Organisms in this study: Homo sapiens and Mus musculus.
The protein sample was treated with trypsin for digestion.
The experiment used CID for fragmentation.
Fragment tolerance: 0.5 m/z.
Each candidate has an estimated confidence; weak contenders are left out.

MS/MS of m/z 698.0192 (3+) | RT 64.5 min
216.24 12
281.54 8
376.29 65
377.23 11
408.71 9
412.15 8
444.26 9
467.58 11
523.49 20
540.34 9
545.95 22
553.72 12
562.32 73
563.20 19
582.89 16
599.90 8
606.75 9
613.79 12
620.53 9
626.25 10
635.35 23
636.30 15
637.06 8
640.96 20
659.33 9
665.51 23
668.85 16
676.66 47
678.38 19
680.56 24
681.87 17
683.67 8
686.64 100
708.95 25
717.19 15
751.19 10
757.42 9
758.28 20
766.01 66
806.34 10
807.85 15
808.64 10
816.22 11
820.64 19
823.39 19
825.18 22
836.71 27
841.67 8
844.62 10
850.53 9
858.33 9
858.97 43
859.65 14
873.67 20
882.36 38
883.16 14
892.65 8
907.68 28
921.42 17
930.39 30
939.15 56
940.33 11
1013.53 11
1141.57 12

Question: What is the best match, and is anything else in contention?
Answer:
  SQLDDVHAFQQFNWK(+229.16) | 0.99

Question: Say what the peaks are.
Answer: 376.29 y1, 562.32 y2, 676.66 y3, 823.39 y4, 540.34 y6^2+, 613.79 y7^2+, 825.18 y11^2+, 882.36 y12^2+, 939.15 y13^2+, 216.24 b2, 444.26 b4, 1013.53 b9, 1141.57 b10, 635.35 b11^2+, 708.95 b12^2+, 766.01 b13^2+, 858.97 b14^2+, 659.33 y3-17, 377.23 y1 M+1, 563.20 y2 M+1